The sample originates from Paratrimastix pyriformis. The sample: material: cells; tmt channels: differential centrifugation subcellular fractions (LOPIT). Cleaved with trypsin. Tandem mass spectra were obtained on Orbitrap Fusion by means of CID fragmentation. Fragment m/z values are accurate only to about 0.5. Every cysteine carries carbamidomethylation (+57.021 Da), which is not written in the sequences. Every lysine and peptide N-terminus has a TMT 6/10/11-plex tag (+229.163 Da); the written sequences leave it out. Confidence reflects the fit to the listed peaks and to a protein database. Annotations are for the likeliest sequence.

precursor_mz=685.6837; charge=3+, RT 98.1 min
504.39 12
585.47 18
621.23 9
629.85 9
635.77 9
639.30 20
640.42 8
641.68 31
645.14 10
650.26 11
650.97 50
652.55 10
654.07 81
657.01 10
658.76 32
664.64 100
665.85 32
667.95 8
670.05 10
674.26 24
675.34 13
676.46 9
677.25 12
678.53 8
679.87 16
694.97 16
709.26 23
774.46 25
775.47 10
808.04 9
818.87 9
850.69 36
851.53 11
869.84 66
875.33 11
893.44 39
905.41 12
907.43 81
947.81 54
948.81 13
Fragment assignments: y6 at 639.30, y11²⁺ at 641.68, b5 at 774.46, b6 +M at 905.41, b13²⁺ at 850.69, b14²⁺ +I at 907.43, b15³⁺ +H at 650.97, y6-H2O at 621.23, prec-H2O³⁺ at 679.87, b5 iso1 at 775.47
Putative IDs: {"FVAQVMIM(+15.99)NHPGEIHS": "low, 50%"}
Precursor neutral mass: 2054.029 Da